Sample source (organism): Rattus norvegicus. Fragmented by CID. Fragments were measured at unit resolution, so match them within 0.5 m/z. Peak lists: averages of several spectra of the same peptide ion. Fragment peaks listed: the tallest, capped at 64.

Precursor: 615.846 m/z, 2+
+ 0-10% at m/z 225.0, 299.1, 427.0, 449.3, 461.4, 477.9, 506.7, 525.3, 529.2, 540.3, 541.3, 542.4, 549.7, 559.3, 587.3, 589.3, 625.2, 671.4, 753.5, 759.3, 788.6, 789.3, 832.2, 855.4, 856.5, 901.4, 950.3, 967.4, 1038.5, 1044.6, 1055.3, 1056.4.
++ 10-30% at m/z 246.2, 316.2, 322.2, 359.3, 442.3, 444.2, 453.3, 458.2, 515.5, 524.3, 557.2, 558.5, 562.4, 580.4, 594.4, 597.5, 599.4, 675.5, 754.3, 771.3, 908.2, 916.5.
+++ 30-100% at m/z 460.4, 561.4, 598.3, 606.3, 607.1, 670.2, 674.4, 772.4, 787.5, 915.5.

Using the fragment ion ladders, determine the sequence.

The precursor at m/z 615.846, charge 2+, has a neutral mass of 1229.677 Da.

y ions: C-terminus first, starting mass water plus a proton (19.018):
y2 246.2: +227.2 = a gap, perhaps A + R, or K/Q + V, or L/I + N
y3 359.3: +113.1 = L/I
y4 460.4: +101.1 = T
y5 561.4: +101.0 = T
y6 674.4: +113.0 = L/I
y7 787.5: +113.1 = L/I
y8 915.5: +128.0 = K/Q
y9 1044.6: +129.1 = E
From the final y ion to the full peptide (MH+): 186.1 = W

b series from the N-terminal end, starting value H+ (1.007):
b2 316.2: +315.2 = a gap, perhaps E + W
b3 444.2: +128.0 = K/Q
b4 557.2: +113.0 = L/I
b5 670.2: +113.0 = L/I
b6 771.3: +101.1 = T
b(n) 1056.4: +285.1 = a gap, perhaps E + R, or V + W
MH+ minus water minus the last b ion: 156.3 = R

b 1056.4 plus y 246.2 differs from the neutral mass plus two protons by 70.9 = A

Peptide match WEQLLTTIAR; calc. mass 1229.677 Da. These steps cannot tell L from I or K from Q.

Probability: 99%
Peaks accounted for:
246.2  y2
316.2  b2
359.3  y3
427.0  b3-NH3
442.3  y4-H2O
444.2  b3
458.2  y8²⁺
460.4  y4
461.4  y4 M+1
529.2  a4
540.3  b4-NH3
557.2  b4
561.4  y5
562.4  y5 M+1
607.1  parent-H2O²⁺
670.2  b5
674.4  y6
675.5  y6 M+1
753.5  b6-H2O
754.3  b6-NH3
771.3  b6
787.5  y7
788.6  y7 M+1
855.4  b7-NH3
915.5  y8
916.5  y8 M+1
967.4  b8-H2O
1038.5  b9-H2O
1044.6  y9
1056.4  b9